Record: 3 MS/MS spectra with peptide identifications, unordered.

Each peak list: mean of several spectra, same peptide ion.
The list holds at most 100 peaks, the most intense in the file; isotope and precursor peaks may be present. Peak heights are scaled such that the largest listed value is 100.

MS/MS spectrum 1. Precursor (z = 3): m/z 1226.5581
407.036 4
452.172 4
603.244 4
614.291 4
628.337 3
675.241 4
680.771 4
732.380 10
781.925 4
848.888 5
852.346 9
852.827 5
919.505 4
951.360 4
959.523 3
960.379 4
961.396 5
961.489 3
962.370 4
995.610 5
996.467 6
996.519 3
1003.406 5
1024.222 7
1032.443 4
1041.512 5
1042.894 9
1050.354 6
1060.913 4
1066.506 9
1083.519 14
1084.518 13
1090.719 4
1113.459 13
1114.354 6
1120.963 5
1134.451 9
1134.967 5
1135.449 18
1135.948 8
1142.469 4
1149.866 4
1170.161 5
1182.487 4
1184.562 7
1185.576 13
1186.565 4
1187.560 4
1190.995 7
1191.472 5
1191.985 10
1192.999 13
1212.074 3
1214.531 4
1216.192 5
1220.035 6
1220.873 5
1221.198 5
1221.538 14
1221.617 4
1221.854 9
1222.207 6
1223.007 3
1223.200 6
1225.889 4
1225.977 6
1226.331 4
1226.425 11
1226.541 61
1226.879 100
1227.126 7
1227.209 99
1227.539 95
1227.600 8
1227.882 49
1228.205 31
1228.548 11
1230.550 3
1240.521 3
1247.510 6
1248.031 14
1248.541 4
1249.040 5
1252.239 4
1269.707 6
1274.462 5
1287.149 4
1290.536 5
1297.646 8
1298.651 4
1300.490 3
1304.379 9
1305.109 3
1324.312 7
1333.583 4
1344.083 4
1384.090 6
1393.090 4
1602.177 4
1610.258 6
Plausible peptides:
1. YHFSC[Carbamidomethyl]QFTADMIAMNTSDFIITSTYQEIAGSK | fairly confident
Ions assigned: y7 = 732.380; b14 2+ = 852.346; b16-NH3 2+ = 951.360; b17 2+ = 1003.406; b18 2+ = 1060.913; y10-NH3 = 1066.506; y10 = 1083.519; y10 M+1 = 1084.518; b19 2+ = 1134.451; b19 2+ M+1 = 1134.967; b9 = 1142.469; b20-NH3 2+ = 1182.487; y11 = 1184.562; b20 2+ = 1190.995; precursor-NH3 3+ = 1220.873; precursor-NH3 3+ M+1 = 1221.198; precursor-NH3 3+ M+2 = 1221.538; precursor-NH3 3+ M+3 = 1221.854; precursor 3+ = 1226.541; precursor 3+ M+1 = 1226.879; precursor 3+ M+2 = 1227.209; precursor 3+ M+3 = 1227.539; b21 2+ = 1247.510; b21 2+ M+1 = 1248.031; b21 2+ M+2 = 1248.541; b21 2+ M+3 = 1249.040; y12 = 1297.646; y12 M+1 = 1298.651; b27 2+ = 1602.177

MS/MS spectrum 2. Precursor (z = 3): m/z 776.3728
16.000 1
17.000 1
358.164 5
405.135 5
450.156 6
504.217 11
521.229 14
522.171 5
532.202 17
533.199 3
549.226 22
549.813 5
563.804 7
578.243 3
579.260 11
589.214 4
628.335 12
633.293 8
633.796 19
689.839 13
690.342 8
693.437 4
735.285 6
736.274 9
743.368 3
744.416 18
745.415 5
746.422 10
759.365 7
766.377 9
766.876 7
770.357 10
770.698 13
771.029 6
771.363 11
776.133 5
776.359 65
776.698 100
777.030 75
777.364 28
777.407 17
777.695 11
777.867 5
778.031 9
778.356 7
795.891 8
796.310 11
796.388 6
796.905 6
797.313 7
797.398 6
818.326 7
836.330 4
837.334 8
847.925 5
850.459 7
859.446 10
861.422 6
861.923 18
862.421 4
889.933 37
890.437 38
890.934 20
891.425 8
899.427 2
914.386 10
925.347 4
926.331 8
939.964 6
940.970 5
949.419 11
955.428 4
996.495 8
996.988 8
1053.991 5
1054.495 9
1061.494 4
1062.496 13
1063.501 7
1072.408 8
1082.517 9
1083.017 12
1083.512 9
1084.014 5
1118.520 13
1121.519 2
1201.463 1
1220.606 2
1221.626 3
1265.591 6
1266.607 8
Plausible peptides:
1. YGDNVGETILFGDSDPTSSKPK | confident
Ions assigned: b4 = 450.156; a5 = 521.229; b5-NH3 = 532.202; b5-NH3 M+1 = 533.199; b5 = 549.226; b6-NH3 = 589.214; y12 2+ = 633.293; y13 2+ = 689.839; y13 2+ M+1 = 690.342; b7 = 735.285; y7 = 744.416; y7 M+1 = 745.415; precursor-H2O 3+ = 770.357; precursor-H2O 3+ M+1 = 770.698; precursor-H2O 3+ M+2 = 771.029; precursor-H2O 3+ M+3 = 771.363; precursor 3+ = 776.359; precursor 3+ M+1 = 776.698; precursor 3+ M+2 = 777.030; precursor 3+ M+3 = 777.364; y15 2+ = 796.905; y15 2+ M+1 = 797.398; b8-H2O = 818.326; b8 = 836.330; y8 = 859.446; y16 2+ = 861.422; y17 2+ = 889.933; y17 2+ M+1 = 890.437; y17 2+ M+2 = 890.934; y17 2+ M+3 = 891.425; b9 = 949.419; y19 2+ = 996.495; y19 2+ M+1 = 996.988; y20 2+ = 1053.991; y20 2+ M+1 = 1054.495; y10 = 1061.494; b10 = 1062.496; b10 M+1 = 1063.501; y21 2+ = 1082.517; y21 2+ M+1 = 1083.017; y21 2+ M+2 = 1083.512; y21 2+ M+3 = 1084.014; y11 = 1118.520; y12 = 1265.591; b12 = 1266.607

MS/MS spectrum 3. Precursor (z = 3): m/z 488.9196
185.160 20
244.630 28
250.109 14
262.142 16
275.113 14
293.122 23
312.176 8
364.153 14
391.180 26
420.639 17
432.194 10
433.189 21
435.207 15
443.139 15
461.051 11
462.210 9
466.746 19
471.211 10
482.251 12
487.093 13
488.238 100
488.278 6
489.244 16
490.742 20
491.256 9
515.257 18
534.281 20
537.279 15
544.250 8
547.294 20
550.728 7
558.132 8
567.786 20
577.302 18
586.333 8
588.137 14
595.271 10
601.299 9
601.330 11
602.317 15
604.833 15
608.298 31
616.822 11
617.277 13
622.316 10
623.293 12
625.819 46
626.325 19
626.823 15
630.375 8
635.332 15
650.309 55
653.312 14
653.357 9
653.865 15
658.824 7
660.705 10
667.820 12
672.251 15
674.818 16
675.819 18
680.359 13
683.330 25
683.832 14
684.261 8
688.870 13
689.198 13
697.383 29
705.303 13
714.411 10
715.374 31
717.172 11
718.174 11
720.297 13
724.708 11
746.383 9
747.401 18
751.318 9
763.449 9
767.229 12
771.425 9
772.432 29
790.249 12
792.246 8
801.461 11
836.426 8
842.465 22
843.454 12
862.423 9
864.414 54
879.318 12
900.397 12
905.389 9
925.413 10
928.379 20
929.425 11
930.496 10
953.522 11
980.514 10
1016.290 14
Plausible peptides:
1. VDPSHSAGILPESR | confident
Ions assigned: y4 2+ = 244.630; y2 = 262.142; y3 = 391.180; y4-NH3 = 471.211; y11 2+ = 577.302; a6 = 595.271; y5 = 601.330; b12 2+ = 602.317; y12-H2O 2+ = 616.822; b6 = 623.293; y12 2+ = 625.819; y12 2+ M+1 = 626.325; y12 2+ M+2 = 626.823; y13-NH3 2+ = 674.818; y13 2+ = 683.330; y13 2+ M+1 = 683.832; y6-NH3 = 697.383; y6 = 714.411; b8 = 751.318; y7 = 771.425; a9 = 836.426; y8 = 842.465; b9 = 864.414

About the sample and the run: The sample was sourced from Zea mays. The fragmentation method was CID.